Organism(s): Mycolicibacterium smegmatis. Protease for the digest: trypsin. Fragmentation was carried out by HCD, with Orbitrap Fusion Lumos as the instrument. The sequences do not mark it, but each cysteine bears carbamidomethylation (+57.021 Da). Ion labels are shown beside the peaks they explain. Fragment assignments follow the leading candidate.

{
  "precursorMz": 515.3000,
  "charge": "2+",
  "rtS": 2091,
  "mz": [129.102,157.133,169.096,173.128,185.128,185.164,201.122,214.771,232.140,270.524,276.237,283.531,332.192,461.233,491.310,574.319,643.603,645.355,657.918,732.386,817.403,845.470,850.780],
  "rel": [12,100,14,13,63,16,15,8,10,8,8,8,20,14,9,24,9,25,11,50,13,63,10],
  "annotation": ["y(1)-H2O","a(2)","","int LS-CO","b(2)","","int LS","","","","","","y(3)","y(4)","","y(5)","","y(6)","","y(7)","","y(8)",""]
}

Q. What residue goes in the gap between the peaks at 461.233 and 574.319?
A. gap=113.086; residue=leucine or isoleucine (L/I); residue mass=113.084

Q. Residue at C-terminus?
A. Lysine (K).

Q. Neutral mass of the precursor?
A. 1028.585 Da, i.e. (m/z − 1.00728) × 2.

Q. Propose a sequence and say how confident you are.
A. AILSALEQGK, 0.99

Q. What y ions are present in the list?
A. y3, y4, y5, y6, y7 and y8.

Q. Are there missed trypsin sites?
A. No missed cleavages.

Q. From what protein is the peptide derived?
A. Homoserine dehydrogenase (MSMEG_4957, A0R221), residues 89 to 98.

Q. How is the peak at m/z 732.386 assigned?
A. m/z 732.386: y(7), the last 7 residues (SALEQGK), charge 1+.